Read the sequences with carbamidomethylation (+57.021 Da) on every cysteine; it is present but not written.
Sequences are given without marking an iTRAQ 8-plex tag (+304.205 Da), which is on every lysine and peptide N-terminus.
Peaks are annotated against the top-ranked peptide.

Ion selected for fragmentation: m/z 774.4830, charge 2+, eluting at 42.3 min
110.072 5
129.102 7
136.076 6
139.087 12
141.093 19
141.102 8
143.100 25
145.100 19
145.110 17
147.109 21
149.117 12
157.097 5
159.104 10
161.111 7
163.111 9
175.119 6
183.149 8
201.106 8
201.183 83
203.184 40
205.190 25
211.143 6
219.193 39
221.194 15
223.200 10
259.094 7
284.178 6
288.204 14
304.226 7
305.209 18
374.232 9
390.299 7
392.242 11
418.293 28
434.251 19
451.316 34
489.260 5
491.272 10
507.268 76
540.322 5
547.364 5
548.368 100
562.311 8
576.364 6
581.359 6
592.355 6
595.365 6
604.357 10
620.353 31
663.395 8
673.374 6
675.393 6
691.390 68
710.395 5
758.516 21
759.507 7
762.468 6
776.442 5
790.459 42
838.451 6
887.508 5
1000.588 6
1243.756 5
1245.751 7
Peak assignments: 451.316 is y1; 548.368 is y2; 392.242 is b1; 507.268 is b2; 620.353 is b3; 691.390 is b4; 790.459 is b5; 887.508 is b6; 1000.588 is b7; 489.260 is b2-H2O; 673.374 is b4-H2O; 592.355 is a3; 663.395 is a4; 305.209 is tag ion
Best match: SDIAVPIPK - confident
Chemical formula: C57[13C]14H122N16[15N]2O19 | Error: -1.9 ppm | Protein: Quinone oxidoreductase (CRYZ, Q08257) | Location: 26-34 | Neutral mass: 1546.951 Da | Order taken from the database: none

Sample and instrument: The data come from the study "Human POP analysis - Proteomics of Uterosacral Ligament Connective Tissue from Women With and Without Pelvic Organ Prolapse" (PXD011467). Taxonomy: Homo sapiens. Sample details: material: uterosacral ligament connective tissue. Digestion of the proteins employed trypsin. The instrument in this experiment was Q Exactive.